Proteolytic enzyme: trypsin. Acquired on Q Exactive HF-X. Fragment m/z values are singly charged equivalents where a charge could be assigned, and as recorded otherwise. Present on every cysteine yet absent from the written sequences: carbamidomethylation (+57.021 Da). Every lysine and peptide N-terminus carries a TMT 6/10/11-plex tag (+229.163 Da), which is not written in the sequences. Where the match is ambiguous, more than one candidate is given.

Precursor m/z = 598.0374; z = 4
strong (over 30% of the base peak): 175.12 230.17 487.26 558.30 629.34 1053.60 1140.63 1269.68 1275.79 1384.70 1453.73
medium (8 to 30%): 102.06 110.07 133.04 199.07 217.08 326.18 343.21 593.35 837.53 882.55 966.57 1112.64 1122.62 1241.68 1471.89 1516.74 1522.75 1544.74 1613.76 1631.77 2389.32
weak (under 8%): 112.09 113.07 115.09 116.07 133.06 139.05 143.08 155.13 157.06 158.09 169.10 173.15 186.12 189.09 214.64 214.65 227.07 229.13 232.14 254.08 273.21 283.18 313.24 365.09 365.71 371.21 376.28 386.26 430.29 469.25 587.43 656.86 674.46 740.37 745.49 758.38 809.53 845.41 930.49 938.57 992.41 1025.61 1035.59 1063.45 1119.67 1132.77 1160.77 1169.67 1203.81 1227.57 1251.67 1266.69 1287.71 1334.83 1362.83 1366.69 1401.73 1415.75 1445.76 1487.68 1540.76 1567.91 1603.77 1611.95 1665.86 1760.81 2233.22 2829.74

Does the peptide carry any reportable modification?
No modifications to list.

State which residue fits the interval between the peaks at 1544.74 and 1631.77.
With a residue mass of 87.03, serine (S) matches the gap of 87.03.

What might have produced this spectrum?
{"KSYESSEDCSEAAGSPAR": "99%"}

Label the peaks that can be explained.
102.06 = imm. E; 112.09 = imm. R-NH3; 115.09 = internal AA-CO; 133.04 = imm. C(cam); 143.08 = internal AA; 158.09 = y1-NH3; 169.10 = internal PA; 175.12 = y1; 189.09 = internal ES-CO; 199.07 = internal ES-H2O; 217.08 = internal ES; 229.13 = y2-NH3; 230.17 = whole tag; 326.18 = y3-NH3; 343.21 = y3; 469.25 = y5-H2O; 487.26 = y5; 558.30 = y6; 587.43 = b1; 629.34 = y7; 674.46 = b2; 740.37 = y8-H2O; 758.38 = y8; 809.53 = a3; 837.53 = b3; 845.41 = y9; 938.57 = a4; 966.57 = b4; 1025.61 = a5; 1035.59 = b5-H2O; 1053.60 = b5; 1112.64 = a6; 1122.62 = b6-H2O; 1140.63 = b6; 1241.68 = a7; 1251.67 = b7-H2O; 1269.68 = b7; 1366.69 = b8-H2O; 1384.70 = b8; 1516.74 = a9; 1544.74 = b9; 1603.77 = a10; 1613.76 = b10-H2O; 1631.77 = b10; 1760.81 = b11

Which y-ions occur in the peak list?
y1, y3, y5, y6, y7, y8 and y9.

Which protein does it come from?
RNA demethylase ALKBH5 (ALKBH5, Q6P6C2), residues 370 to 387.

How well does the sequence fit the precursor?
The calculated value is m/z 598.0390, and the resulting error is -2.7 ppm.